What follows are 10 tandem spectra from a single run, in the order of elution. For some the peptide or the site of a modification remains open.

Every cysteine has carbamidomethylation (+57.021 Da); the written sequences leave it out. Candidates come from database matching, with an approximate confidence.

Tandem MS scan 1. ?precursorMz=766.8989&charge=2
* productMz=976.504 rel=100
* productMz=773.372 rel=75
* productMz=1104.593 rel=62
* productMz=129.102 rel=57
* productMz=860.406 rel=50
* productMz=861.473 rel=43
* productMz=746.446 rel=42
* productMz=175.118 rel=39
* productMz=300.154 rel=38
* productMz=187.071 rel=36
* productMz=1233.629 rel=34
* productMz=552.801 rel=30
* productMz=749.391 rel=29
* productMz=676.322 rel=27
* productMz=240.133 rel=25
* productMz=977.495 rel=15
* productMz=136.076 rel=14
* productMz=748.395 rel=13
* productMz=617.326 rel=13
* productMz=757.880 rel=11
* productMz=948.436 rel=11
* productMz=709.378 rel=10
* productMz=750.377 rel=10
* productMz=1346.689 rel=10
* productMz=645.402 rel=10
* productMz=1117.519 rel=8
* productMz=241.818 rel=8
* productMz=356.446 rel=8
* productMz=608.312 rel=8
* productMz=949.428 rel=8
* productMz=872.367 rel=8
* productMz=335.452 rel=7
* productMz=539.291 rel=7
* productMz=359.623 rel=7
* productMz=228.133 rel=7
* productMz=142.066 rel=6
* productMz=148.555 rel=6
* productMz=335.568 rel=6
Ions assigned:
* 175.12 = y1
* 645.40 = y5
* 746.45 = y6
* 861.47 = y7
* 976.50 = y8
* 1104.59 = y9
* 552.80 = y9^2
* 1233.63 = y10
* 617.33 = y10^2
* 709.38 = y12^2
* 187.07 = b2
* 300.15 = b3
* 608.31 = y10-H2O^2
Possible peptides:
- DALEKDDTTIQKR: very high
From protein: Cytochrome P450 (MEDL_14153, A0A8S3QR26)
Location: 231-243
Residues whose order the peaks leave open: T9-K12

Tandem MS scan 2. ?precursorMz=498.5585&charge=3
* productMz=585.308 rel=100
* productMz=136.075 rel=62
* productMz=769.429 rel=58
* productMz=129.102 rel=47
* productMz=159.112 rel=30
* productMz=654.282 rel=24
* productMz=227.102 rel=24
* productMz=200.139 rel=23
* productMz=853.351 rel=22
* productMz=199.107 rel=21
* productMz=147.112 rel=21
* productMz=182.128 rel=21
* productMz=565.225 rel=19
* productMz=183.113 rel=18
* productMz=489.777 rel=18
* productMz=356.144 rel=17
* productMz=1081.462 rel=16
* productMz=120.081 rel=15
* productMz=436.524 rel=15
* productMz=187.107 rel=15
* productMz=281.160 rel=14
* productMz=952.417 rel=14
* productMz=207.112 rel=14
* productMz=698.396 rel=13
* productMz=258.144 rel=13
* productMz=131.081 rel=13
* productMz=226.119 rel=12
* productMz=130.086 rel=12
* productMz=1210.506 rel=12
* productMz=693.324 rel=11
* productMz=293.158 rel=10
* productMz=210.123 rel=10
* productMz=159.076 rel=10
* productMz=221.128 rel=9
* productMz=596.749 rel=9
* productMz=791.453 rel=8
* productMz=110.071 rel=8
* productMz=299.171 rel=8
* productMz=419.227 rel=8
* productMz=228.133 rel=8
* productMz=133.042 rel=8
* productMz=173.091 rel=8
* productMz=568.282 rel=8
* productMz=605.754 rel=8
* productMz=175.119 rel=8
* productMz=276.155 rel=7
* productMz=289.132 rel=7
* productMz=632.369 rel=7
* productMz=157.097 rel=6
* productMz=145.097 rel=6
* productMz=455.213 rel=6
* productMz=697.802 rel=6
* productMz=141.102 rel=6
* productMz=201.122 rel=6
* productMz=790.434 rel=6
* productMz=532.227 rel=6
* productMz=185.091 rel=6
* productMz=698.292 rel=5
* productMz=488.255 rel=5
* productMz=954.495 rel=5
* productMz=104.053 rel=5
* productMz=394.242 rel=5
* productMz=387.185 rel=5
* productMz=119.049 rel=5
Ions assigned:
* 147.11 = y1
* 276.16 = y2
* 565.23 = y4
* 693.32 = y5
* 853.35 = y6
* 952.42 = y7
* 1081.46 = y8
* 1210.51 = y9
* 605.75 = y9^2
* 654.28 = y10^2
* 436.52 = y10^3
* 697.80 = y11^2
* 187.11 = b2
* 129.10 = y1-H2O
* 130.09 = y1-NH3
* 258.14 = y2-H2O
* 387.19 = y3-H2O
* 532.23 = y8-H2O^2
* 596.75 = y9-H2O^2
* 159.11 = a2
* 356.14 = PEE internal
* 455.21 = PEEV internal
* 133.04 = Imm-C(cam)
Possible peptides:
- VSPEEVCKCEEK: very high
From protein: Eukaryotic translation initiation factor 2 subunit 1 (MEDL_47404, A0A8S3TTB9)
Location: 70-81
Residues whose order the peaks leave open: C9-E10

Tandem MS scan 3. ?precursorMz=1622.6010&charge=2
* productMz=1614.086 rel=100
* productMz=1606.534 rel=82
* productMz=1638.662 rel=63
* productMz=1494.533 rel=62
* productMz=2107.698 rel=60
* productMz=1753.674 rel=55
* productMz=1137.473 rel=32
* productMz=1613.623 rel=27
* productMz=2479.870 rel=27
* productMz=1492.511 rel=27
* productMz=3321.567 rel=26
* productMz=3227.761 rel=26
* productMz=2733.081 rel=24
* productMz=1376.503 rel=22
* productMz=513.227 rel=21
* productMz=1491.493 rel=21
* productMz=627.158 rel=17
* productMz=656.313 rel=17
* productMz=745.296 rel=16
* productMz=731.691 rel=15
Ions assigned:
* 513.23 = y4
* 1137.47 = y9
* 1638.66 = y14
* 1753.67 = y15
* 745.30 = b7
* 1376.50 = b12
* 1491.49 = b13
* 1606.53 = b14
* 2107.70 = b19
* 2479.87 = b22
* 1492.51 = b26^2
* 1613.62 = prec-H2O^2
* 1614.09 = prec-NH3^2
Possible peptides:
- KEGGDEEEEEEDDDAGEEDKDEHDHDEL: high
From protein: Calreticulin (MEDL_18512, A0A8S3R7D4)
Location: 385-412
Residues whose order the peaks leave open: K1-E7, E8-D12, A15-D19, K20-E22, H23-D24, H25-D26, E27-L28

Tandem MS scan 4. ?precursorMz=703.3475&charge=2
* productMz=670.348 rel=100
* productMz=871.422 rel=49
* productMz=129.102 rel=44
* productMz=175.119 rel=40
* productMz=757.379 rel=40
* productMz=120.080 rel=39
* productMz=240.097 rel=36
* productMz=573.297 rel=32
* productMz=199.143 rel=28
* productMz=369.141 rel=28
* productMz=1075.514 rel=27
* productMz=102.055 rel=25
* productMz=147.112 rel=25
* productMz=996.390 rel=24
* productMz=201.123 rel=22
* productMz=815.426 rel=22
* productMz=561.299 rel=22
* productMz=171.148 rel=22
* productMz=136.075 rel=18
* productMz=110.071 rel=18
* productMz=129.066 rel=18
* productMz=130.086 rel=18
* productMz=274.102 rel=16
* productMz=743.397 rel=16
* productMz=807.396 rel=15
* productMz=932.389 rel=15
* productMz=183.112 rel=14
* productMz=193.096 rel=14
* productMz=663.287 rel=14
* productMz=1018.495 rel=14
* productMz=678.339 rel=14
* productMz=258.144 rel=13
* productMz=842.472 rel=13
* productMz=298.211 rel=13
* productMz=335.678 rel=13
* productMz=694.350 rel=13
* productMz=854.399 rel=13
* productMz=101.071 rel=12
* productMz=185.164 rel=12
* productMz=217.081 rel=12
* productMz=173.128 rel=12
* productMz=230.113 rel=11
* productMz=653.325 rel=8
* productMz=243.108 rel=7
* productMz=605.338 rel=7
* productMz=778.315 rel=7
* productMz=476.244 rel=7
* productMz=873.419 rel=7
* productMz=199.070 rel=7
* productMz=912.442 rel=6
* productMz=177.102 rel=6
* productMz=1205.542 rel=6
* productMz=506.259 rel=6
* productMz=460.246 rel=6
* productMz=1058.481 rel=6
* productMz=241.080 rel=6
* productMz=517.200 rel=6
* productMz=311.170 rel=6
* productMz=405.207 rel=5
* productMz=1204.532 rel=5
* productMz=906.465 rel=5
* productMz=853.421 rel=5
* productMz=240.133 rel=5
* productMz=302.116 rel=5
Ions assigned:
* 175.12 = y1
* 405.21 = y3
* 476.24 = y4
* 573.30 = y5
* 670.35 = y6
* 335.68 = y6^2
* 757.38 = y7
* 871.42 = y8
* 1018.50 = y9
* 1075.51 = y10
* 201.12 = b2
* 653.33 = y6-NH3
* 853.42 = y8-H2O
* 854.40 = y8-NH3
* 1058.48 = y10-NH3
* 183.11 = b2-H2O
* 173.13 = a2
* 199.07 = SE-H2O internal
* 217.08 = SE internal
* 274.10 = SEG internal
* 102.06 = Imm-E
* 120.08 = Imm-F
Possible peptides:
- LSEGFNSPPATER as its M+1 isotope: high
Residues whose order the peaks leave open: L1-S2, T11-E12

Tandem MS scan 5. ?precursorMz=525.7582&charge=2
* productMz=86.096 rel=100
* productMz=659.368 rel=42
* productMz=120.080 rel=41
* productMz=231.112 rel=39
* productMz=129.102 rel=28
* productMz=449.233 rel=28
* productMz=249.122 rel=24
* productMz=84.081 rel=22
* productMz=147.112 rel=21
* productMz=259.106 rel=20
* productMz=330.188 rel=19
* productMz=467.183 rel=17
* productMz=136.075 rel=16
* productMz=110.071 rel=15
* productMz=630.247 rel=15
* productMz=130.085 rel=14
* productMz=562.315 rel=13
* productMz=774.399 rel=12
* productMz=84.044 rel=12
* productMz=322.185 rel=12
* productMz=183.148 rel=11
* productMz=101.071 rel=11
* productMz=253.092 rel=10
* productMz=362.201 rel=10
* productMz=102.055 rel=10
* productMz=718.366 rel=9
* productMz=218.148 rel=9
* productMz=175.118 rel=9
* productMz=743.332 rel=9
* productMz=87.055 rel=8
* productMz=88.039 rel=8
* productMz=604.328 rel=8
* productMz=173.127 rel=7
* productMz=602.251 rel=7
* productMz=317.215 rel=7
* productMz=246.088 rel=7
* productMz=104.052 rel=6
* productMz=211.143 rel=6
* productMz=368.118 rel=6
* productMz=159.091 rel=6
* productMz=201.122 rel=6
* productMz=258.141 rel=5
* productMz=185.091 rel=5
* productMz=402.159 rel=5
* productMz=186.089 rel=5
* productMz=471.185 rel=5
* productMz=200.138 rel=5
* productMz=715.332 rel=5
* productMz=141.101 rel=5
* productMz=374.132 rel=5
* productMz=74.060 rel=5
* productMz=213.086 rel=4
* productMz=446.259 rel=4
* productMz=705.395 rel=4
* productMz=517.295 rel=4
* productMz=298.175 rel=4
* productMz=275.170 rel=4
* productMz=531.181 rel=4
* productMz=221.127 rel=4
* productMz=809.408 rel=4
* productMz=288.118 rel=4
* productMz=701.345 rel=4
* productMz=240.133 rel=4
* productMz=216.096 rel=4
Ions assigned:
* 147.11 = y1
* 275.17 = y2
* 362.20 = y3
* 449.23 = y4
* 562.32 = y5
* 659.37 = y6
* 330.19 = y6^2
* 774.40 = y7
* 129.10 = y1-H2O
* 130.09 = y1-NH3
* 258.14 = y2-NH3
* 259.11 = b2-H2O
* 374.13 = b3-H2O
* 471.19 = b4-H2O
* 102.06 = a1
* 249.12 = a2
* 173.13 = LS-CO internal
* 183.15 = PL-CO internal
* 185.09 = DP-CO internal
* 201.12 = LS internal
* 211.14 = PL internal
* 213.09 = DP internal
* 216.10 = SQ internal
* 298.18 = PLS internal
* 84.04 = Imm-E-H2O
* 84.08 = Imm-K-NH3
* 86.10 = Imm-L/I
* 88.04 = Imm-D
* 101.07 = Imm-Q
* 120.08 = Imm-F
Possible peptides:
- EFDPLSSQK: very high
From protein: TFG (MEDL_26439, A0A8S3RUU2)
Location: 160-168
Residues whose order the peaks leave open: E1-F2

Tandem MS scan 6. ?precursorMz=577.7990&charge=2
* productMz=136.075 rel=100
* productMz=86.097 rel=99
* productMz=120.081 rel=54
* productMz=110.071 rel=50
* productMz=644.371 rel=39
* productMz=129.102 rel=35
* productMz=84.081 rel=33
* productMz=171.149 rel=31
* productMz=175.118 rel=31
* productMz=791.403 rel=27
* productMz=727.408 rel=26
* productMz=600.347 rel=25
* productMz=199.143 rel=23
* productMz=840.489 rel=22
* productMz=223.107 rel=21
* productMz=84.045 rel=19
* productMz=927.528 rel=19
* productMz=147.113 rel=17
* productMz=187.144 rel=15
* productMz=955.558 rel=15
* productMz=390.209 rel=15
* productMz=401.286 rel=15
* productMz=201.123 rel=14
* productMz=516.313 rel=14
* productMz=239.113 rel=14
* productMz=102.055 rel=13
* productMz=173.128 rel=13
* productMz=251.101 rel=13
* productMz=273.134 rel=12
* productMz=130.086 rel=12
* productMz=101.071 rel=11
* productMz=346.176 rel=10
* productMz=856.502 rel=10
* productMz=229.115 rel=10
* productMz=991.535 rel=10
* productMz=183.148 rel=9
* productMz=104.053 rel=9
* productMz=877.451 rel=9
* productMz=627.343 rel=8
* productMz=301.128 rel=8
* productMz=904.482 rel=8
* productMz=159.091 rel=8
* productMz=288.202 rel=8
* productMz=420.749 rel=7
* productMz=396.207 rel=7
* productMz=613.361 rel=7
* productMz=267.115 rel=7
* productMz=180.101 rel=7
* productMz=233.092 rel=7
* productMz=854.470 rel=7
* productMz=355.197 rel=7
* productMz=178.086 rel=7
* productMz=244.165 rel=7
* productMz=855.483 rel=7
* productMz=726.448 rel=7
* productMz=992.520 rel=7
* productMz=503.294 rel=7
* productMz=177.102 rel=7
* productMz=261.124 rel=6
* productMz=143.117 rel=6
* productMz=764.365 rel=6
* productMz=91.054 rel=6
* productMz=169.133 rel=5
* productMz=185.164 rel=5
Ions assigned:
* 175.12 = y1
* 288.20 = y2
* 401.29 = y3
* 516.31 = y4
* 644.37 = y5
* 791.40 = y6
* 396.21 = y6^2
* 904.48 = y7
* 251.10 = b2
* 627.34 = y5-NH3
* 727.41 = y6-CH4SO
* 840.49 = y7-CH4SO
* 927.53 = y8-CH4SO
* 233.09 = b2-H2O
* 346.18 = b3-H2O
* 223.11 = a2
* 84.05 = Imm-Q-NH3
* 86.10 = Imm-L/I
* 101.07 = Imm-Q
* 104.05 = Imm-M
* 136.08 = Imm-Y
Possible peptides:
- YSLM[Oxidation]QDILR: very high
From protein: Guanylate cyclase (MEDL_48996, A0A8S3TZ56)
Location: 632-640
Residues whose order the peaks leave open: Y1-S2

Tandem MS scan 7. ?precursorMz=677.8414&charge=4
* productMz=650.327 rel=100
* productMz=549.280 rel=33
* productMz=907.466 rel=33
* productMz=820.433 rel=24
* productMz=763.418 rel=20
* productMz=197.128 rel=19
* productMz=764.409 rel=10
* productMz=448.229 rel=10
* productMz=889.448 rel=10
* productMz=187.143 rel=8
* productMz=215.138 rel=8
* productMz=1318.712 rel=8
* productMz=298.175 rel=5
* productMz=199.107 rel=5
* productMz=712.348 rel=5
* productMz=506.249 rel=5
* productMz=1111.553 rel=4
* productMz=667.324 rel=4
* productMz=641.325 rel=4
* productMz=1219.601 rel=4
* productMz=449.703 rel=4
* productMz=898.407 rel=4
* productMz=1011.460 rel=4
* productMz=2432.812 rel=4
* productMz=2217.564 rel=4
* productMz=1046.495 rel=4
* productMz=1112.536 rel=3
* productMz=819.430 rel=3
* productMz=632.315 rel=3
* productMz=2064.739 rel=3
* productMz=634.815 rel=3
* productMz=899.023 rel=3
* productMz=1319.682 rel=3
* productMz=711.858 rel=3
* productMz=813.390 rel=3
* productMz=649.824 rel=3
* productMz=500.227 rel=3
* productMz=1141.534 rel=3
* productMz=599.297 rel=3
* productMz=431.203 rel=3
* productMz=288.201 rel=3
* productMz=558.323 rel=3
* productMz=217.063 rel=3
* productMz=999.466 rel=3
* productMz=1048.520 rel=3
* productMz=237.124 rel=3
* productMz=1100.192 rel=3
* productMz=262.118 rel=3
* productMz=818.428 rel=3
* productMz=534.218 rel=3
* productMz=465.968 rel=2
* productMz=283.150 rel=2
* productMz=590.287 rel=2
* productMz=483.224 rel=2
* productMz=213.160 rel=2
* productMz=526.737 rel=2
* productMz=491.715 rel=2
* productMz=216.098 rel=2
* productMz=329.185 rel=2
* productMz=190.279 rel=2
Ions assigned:
* 288.20 = y2
* 448.23 = y3
* 549.28 = y4
* 650.33 = y5
* 763.42 = y6
* 820.43 = y7
* 907.47 = y8
* 215.14 = b2
* 431.20 = y3-NH3
* 632.32 = y5-H2O
* 889.45 = y8-H2O
* 1219.60 = y12-CH4SO
* 197.13 = b2-H2O
* 298.18 = b3-H2O
* 187.14 = a2
* 199.11 = TP internal
* 213.16 = IV internal
* 534.22 = PTYGD internal
Possible peptides:
- LTTPTYGDLNHIVSAAM[Oxidation]SGITTCLR: low
- LTTPTYGDLNHLVSAAM[Oxidation]SGITTCLR: low

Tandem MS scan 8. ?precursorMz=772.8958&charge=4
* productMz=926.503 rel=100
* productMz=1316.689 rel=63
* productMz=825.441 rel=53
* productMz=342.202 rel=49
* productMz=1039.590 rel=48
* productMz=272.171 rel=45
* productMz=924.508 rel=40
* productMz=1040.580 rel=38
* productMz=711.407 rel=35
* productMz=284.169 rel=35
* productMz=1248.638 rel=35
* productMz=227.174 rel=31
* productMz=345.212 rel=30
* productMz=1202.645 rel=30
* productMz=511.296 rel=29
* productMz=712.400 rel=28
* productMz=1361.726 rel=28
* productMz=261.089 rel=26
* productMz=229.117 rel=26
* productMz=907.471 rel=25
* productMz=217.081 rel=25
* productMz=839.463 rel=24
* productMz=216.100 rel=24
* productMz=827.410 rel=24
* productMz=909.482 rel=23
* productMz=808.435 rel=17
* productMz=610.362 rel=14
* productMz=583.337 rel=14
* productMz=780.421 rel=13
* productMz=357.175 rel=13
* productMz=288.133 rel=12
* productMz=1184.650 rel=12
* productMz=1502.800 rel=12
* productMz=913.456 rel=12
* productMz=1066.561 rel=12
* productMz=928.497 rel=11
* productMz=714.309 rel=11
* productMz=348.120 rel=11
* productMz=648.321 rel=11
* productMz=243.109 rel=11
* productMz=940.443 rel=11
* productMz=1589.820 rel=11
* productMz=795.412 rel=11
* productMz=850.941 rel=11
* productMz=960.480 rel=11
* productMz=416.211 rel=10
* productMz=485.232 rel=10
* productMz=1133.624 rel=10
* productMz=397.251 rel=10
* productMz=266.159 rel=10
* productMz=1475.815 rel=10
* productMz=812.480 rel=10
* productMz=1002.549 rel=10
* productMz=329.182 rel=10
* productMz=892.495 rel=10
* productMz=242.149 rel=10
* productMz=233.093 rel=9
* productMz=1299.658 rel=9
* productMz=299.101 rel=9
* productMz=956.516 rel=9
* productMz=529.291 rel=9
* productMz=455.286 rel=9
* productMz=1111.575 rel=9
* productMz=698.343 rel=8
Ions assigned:
* 284.17 = y2
* 397.25 = y3
* 511.30 = y4
* 610.36 = y5
* 839.46 = y7
* 926.50 = y8
* 1039.59 = y9
* 1202.65 = y10
* 1316.69 = y11
* 1502.80 = y13
* 1589.82 = y14
* 795.41 = y14^2
* 227.17 = b2
* 342.20 = b3
* 455.29 = b4
* 583.34 = b5
* 711.41 = b6
* 825.44 = b7
* 924.51 = b8
* 266.16 = y2-H2O
* 909.48 = y8-NH3
* 1184.65 = y10-H2O
* 1299.66 = y11-NH3
* 850.94 = y15-H2O^2
* 907.47 = b8-NH3
* 217.08 = SE internal
* 229.12 = LD internal
* 233.09 = EM-CO internal
* 242.15 = LQ internal
* 243.11 = QN internal
* 261.09 = EM internal
* 329.18 = LSQ internal
* 348.12 = SEM internal
* 357.18 = DLQ internal
* 416.21 = SQTV internal
* 485.23 = DLQQ internal
Possible peptides:
- LLDLQQNVVSEMESSVNYLSQTVNIHK: very high
From protein: ABI2 (MEDL_44648, A0A8S3TDQ9)
Location: 75-101
Residues whose order the peaks leave open: V9-E13, S15-V16, Q21-T22, H26-K27

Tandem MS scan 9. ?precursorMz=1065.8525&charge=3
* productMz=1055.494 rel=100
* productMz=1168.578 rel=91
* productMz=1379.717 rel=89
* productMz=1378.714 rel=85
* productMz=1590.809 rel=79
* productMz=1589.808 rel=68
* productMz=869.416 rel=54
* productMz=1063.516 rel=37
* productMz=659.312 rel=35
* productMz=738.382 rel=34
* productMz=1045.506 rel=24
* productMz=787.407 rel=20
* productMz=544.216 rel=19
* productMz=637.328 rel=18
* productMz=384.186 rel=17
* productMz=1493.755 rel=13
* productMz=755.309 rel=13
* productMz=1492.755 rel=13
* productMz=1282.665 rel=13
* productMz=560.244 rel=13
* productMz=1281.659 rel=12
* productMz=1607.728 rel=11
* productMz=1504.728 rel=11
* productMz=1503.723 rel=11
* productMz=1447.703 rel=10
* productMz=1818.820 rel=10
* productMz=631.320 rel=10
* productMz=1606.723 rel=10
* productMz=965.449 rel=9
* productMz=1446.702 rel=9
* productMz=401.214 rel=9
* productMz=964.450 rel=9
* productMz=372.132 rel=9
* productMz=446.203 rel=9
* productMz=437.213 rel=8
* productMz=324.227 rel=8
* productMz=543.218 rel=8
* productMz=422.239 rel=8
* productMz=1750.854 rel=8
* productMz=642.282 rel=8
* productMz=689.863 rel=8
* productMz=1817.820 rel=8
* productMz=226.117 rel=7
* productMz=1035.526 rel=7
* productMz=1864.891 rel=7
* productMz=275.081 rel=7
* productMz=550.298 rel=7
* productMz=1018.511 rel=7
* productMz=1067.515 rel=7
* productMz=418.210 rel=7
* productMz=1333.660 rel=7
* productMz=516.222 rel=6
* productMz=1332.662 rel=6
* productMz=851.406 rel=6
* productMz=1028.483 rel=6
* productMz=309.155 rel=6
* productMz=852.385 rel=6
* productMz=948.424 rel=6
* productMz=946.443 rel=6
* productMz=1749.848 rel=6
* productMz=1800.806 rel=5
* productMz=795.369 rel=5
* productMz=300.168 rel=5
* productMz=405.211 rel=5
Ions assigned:
* 437.21 = y3
* 550.30 = y4
* 637.33 = y5
* 738.38 = y6
* 869.42 = y7
* 1055.49 = y8
* 1168.58 = y9
* 1281.66 = y10
* 1378.71 = y11
* 689.86 = y11^2
* 1492.76 = y12
* 1589.81 = y13
* 1749.85 = y14
* 405.21 = b3
* 964.45 = b8
* 1063.52 = b9
* 1332.66 = b12
* 1446.70 = b13
* 1606.72 = b14
* 1817.82 = b16
* 851.41 = y7-H2O
* 946.44 = b8-H2O
* 1045.51 = b9-H2O
* 1800.81 = b16-NH3
* 1035.53 = a9
* 226.12 = PQ internal
* 275.08 = NC internal
* 300.17 = LW internal
* 309.16 = PNP internal
* 324.23 = PIL internal
* 372.13 = NCP internal
* 384.19 = PTAN internal
* 422.24 = PNPI internal
* 446.20 = PQGY internal
* 544.22 = PTANC internal
* 560.24 = PQGYN internal
* 659.31 = PQGYNV internal
* 965.45 = b8 M+1
* 1282.67 = y10 M+1
* 1333.66 = b12 M+1
* 1379.72 = y11 M+1
* 1447.70 = b13 M+1
* 1493.76 = y12 M+1
* 1590.81 = y13 M+1
* 1607.73 = b14 M+1
* 1750.85 = y14 M+1
* 1818.82 = b16 M+1
Possible peptides:
- EFKPQGYNVPTANCPNPILWMTSLFDR: very high
From protein: NAD-dependent epimerase/dehydratase domain-containing protein (MEDL_32712, A0A8S3SEA7)
Location: 275-301
Residues whose order the peaks leave open: E1-K3, P4-N8, P10-A12, F25-R27

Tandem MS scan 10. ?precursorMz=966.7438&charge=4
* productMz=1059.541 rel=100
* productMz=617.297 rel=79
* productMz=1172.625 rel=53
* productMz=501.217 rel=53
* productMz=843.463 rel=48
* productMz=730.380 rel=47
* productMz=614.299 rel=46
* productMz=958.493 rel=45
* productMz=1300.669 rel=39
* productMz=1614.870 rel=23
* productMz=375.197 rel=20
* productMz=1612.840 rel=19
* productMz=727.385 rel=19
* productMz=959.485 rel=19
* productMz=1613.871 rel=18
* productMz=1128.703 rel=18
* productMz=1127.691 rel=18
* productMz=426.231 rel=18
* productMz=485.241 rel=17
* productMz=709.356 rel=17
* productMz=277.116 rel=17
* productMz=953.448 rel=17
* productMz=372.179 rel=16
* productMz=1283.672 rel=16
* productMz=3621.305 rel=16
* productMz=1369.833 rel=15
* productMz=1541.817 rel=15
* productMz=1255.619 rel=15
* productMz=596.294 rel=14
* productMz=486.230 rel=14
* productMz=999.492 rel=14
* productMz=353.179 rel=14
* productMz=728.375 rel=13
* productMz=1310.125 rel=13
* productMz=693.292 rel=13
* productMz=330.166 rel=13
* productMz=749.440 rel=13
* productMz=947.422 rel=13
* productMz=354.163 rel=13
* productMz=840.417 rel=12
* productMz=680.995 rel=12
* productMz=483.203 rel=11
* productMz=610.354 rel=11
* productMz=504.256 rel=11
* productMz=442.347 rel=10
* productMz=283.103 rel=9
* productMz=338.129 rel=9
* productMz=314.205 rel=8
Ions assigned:
* 375.20 = y3
* 617.30 = y5
* 730.38 = y6
* 843.46 = y7
* 958.49 = y8
* 1059.54 = y9
* 1172.63 = y10
* 1300.67 = y11
* 1541.82 = y13
* 1612.84 = y14
* 1283.67 = y23^2
* 372.18 = b3
* 501.22 = b4
* 614.30 = b5
* 727.39 = b6
* 485.24 = y4-H2O
* 486.23 = y4-NH3
* 354.16 = b3-H2O
* 483.20 = b4-H2O
* 596.29 = b5-H2O
* 953.45 = b8-NH3
* 330.17 = ISE internal
* 426.23 = PTNL internal
* 610.35 = PTNLIA internal
Possible peptides:
- ELEEIINEQISEGNDPTNLIALQQITDLLNQNNK: high
From protein: ADD (MEDL_12448, A0A8S3QPR8)
Location: 62-95
Residues whose order the peaks leave open: E1-E3, N7-S11, E12-I20, L22-Q23, N30-Q31, N32-K34

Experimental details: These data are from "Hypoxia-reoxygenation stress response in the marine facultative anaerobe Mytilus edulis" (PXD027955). Species of origin: Mytilus edulis. Digestive gland mitochondria; Pro-Q Diamond phosphoprotein enrichment; short SDS-PAGE, in-gel reduction, alkylation, trypsin digestion, StageTip cleanup; nano-LC reversed phase ESI-MS/MS on Q Exactive Plus, label-free. Conditions of this sample: material: digestive gland mitochondria; extract: phosphoprotein enrichment; treatment: normoxic control. Cleavage enzyme: trypsin.